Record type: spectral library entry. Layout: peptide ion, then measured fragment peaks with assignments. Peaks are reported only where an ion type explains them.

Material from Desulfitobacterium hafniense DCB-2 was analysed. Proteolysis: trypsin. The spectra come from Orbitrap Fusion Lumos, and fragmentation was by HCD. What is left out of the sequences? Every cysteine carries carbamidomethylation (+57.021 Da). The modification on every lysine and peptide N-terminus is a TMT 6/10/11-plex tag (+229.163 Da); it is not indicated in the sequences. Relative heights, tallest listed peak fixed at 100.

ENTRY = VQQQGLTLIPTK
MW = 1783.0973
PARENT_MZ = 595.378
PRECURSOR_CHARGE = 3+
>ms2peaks
101.072 2 <Imm-Q>, 143.119 2 <GL-28 internal>, 171.114 2 <GL internal>, 187.145 3 <LT-28 internal>, 197.130 3 <LT-18 internal>, 215.141 4 <LT internal>
230.172 11 <intact tag>, 254.152 8 <GLT-18 internal>, 272.163 2 <GLT internal>, 287.694 10 <y3^2+>, 301.246 2 <a1>, 329.241 7 <b1>
376.279 20 <y1>, 457.301 14 <b2>, 459.317 2 <y2-18>, 477.328 20 <y2>, 556.370 3 <y3-18>, 557.367 3 <a3>
574.381 100 <y3>, 585.361 16 <b3>, 685.425 3 <a4>, 687.466 7 <y4>, 713.420 18 <b4>, 753.416 4 <b5-17>
770.442 32 <b5>, 800.551 1 <y5>, 855.532 5 <a6>, 883.527 12 <b6>, 901.599 1 <y6>, 956.580 2 <a7>
966.564 25 <b7-18>, 984.575 19 <b7>, 1069.665 2 <a8>, 1079.649 3 <b8-18>, 1080.651 4 <b8-18 13C>, 1097.660 7 <b8>
$$$$
How sure: 99%

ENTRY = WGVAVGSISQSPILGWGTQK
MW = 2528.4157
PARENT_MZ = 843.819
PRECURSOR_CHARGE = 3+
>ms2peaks
183.150 71 <PI-28 internal>, 211.145 24 <PI internal>, 230.172 52 <intact tag>, 376.279 47 <y1>, 504.338 27 <y2>, 572.344 59 <b3>
605.389 47 <y3>, 643.381 97 <b4>, 662.408 89 <y4>, 742.450 75 <b5>, 799.473 53 <b6>, 848.490 25 <y5>
858.505 26 <a7>, 868.494 58 <b7-18>, 886.505 69 <b7>, 905.511 100 <y6>, 999.594 31 <b8>, 1018.594 31 <y7>
$$$$
How sure: 99%

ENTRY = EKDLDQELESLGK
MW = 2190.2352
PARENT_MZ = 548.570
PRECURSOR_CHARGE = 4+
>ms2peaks
102.056 8 <Imm-E>, 173.130 11 <SL-28 internal>, 199.073 3 <ES-18 internal>, 201.125 2 <SL internal>, 215.141 2 <EL-28 internal>, 217.084 2 <ES internal>
230.172 13 <intact tag>, 243.136 3 <EL internal>, 359.216 2 <b1>, 376.280 11 <y1>, 416.257 29 <b3^2+>, 433.301 100 <y2>
472.799 11 <b4^2+>, 521.308 2 <b5-18^2+>, 530.313 75 <b5^2+>, 546.387 15 <y3>, 594.343 46 <b6^2+>, 633.419 26 <y4>
649.859 3 <b7-18^2+>, 650.354 4 <b7-17^2+>, 658.865 99 <b7^2+>, 701.409 5 <KDLD internal>, 715.407 19 <b8^2+>, 744.452 6 <y5-18>
762.463 12 <y5>, 779.929 13 <b9^2+>, 814.440 12 <b10-18^2+>, 823.445 3 <b10^2+>, 831.506 2 <b3>, 1059.618 4 <b5>
1316.720 2 <b7>
$$$$
How sure: 99%

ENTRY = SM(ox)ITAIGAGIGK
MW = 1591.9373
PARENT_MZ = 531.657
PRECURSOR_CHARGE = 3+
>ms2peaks
143.119 10 <IG-28 internal>, 171.114 4 <IG internal>, 186.089 3 <GAG internal>, 230.172 16 <intact tag>, 242.152 2 <AIG internal>, 273.696 1 <y3^2+>
317.205 3 <b1>, 376.279 12 <y1>, 400.243 3 <b2-64>, 433.301 100 <y2>, 464.241 15 <b2>, 513.328 3 <b3-64>
546.386 15 <y3>, 549.332 4 <a3>, 577.326 9 <b3>, 603.408 33 <y4>, 614.376 9 <b4-64>, 657.418 3 <y5-17>
660.364 10 <b4-18>, 674.445 7 <y5>, 678.375 20 <b4>, 685.414 14 <b5-64>, 721.417 5 <a5>, 731.402 6 <b5-18>
731.467 20 <y6>, 749.412 53 <b5>, 798.499 5 <b6-64>, 844.551 2 <y7>, 855.520 7 <b7-64>, 862.497 8 <b6>
919.519 10 <b7>, 926.558 3 <b8-64>, 983.579 7 <b9-64>, 990.556 3 <b8>, 1047.578 9 <b9>
$$$$
How sure: 99%

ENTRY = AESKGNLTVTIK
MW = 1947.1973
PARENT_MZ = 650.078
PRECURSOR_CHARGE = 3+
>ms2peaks
230.172 100 <intact tag>, 273.214 12 <a1>, 301.209 15 <b1>, 376.279 51 <y1>, 402.258 9 <a2>, 430.253 21 <b2>
437.777 5 <b4^2+>, 489.364 22 <y2>, 517.286 8 <b3>, 523.309 45 <b6^2+>, 579.852 21 <b7^2+>, 590.412 44 <y3>
621.371 13 <b8-18^2+>, 630.376 34 <b8^2+>, 644.405 8 <prec-17^3+>, 670.905 7 <b9-18^2+>, 679.911 14 <b9^2+>, 689.481 22 <y4>
721.430 16 <b10-18^2+>, 730.435 15 <b10^2+>, 759.990 6 <y10^2+>, 790.529 24 <y5>, 824.512 5 <y11^2+>, 874.544 6 <b4>
903.614 7 <y6>, 1045.612 11 <b6>, 1074.680 9 <y8>, 1158.695 7 <b7>, 1259.742 7 <b8>
$$$$
How sure: 99%

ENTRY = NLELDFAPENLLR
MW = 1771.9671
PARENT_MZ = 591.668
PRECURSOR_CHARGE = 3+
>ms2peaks
102.056 10 <Imm-E>, 120.082 91 <Imm-F>, 158.094 5 <y1-17>, 175.120 20 <y1>, 199.109 10 <PE-28 internal>, 227.104 11 <PE internal>
229.120 11 <LD internal>, 230.172 47 <intact tag>, 288.205 6 <y2>, 341.148 16 <PEN internal>, 344.216 22 <b1>, 371.219 13 <y6^2+>
429.306 7 <a2>, 454.234 7 <PENL internal>, 457.301 27 <b2>, 515.334 25 <y4>, 558.350 7 <a3>, 586.344 56 <b3>
644.377 20 <y5>, 699.428 12 <b4>, 741.430 78 <y6>, 812.468 10 <y7>, 814.457 100 <b5>, 961.528 13 <b6>
$$$$
How sure: 99%